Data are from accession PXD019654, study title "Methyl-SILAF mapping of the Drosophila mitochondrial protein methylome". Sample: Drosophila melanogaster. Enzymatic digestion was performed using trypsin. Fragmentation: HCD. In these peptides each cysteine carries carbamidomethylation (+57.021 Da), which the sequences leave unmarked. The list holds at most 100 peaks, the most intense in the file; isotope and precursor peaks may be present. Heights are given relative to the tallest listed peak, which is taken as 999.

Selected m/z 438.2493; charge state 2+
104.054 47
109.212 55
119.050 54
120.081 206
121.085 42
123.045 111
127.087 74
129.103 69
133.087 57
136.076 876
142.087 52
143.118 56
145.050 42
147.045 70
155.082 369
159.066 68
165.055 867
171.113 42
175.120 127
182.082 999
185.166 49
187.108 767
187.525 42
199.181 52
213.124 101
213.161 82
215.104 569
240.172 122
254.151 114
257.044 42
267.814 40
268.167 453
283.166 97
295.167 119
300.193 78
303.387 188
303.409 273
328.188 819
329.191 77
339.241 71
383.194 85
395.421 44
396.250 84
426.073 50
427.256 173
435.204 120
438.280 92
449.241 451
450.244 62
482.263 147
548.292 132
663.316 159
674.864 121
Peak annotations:
- y1, 182.08
- y2, 295.17
- y4, 449.24
- b2, 215.10
- b3, 328.19
- b4, 427.26
- a2, 187.11
- a3, 300.19
- int PG-CO, 127.09
- int GL-CO, 143.12
- int PG, 155.08
- int GL, 171.11
- int VI-CO, 185.17
- int VI, 213.16
- int VPG, 254.15
- int PGL, 268.17
- imm. Y, 136.08
- b3 M+1, 329.19
- y4 M+1, 450.24
Candidates, best first:
#1 DVIVPGLY	probable, 95%
Modified residues: none
Calculated mass: 874.4800 Da
Precursor error: +4.6 ppm
Matched intensity: 61%
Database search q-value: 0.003
Protein: Succinate dehydrogenase [ubiquinone] flavoprotein subunit, mitochondrial (SdhA, Q94523)
Cleavage: one end was not made by the enzyme
Stretches of unproven order: D1-V2, P5-G6